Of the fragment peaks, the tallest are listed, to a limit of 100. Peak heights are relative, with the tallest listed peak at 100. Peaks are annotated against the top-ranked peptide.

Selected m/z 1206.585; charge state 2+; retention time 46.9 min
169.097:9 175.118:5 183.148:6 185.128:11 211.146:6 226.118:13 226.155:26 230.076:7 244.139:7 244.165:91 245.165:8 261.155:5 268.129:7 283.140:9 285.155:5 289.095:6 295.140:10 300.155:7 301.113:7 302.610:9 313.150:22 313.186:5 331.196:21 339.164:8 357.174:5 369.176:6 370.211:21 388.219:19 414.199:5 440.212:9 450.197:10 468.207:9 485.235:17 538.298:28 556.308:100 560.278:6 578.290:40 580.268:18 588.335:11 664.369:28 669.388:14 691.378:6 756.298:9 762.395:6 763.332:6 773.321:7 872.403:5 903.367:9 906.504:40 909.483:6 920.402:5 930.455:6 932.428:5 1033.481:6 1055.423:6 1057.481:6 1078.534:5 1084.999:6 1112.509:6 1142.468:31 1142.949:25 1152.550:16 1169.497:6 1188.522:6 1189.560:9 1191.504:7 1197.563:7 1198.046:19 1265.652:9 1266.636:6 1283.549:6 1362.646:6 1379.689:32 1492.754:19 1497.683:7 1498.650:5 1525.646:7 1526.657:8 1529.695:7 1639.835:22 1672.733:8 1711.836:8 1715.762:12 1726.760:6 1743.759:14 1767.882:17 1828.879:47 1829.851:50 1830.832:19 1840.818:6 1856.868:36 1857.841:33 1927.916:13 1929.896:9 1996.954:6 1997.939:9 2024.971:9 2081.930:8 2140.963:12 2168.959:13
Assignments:
169.097: int. PA
183.148: int. LP-CO
185.128: b2
211.146: int. LP
226.118: int. PAG
226.155: y2-H2O
230.076: int. DN
244.165: y2
289.095: int. AC[+57.0215]G
300.155: b3
301.113: int. DNA
313.150: int. PAGS
313.186: y3-H2O
331.196: y3
370.211: y4-H2O
388.219: y4
414.199: b4
468.207: b5-NH3
485.235: b5
538.298: y6-H2O
556.308: y6
669.388: y7
756.298: b8-NH3
773.321: b8
903.367: b9-NH3
920.402: b9
1033.481: b10
1152.550: y11
1197.563: p-H2O^2
1265.652: y12
1362.646: y13-NH3
1379.689: y13
1492.754: y14
1497.683: a14
1525.646: b14
1526.657: b14 iso1
1639.835: y15
1672.733: b15
1726.760: b16-NH3
1743.759: b16
1767.882: y17
1856.868: b17
1927.916: y18
1996.954: a19
2024.971: b19
Candidate: ALDNAC[+57.0215]GAFININEFALPAGSPK + a sodium ion in place of a proton (+21.982 Da) (site open), 90%
From protein: Cell division control protein 53 (CDC53, Q12018); Position in protein: 407-429; Species: Saccharomyces cerevisiae; Observed mass: 2411.155 Da

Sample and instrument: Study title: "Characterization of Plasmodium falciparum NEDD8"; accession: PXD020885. The sample derives from Saccharomyces cerevisiae. Recorded for this sample: strain: BY4741; material: anti-HA immunoprecipitate of cell lysate; genotype: rub1 deletion expressing HA-tagged yeast Rub1; treatment: anti-HA immunoprecipitation; medium: YPD; extract: in-gel tryptic digest. Proteolysis: trypsin. Setup: Q Exactive HF, HCD.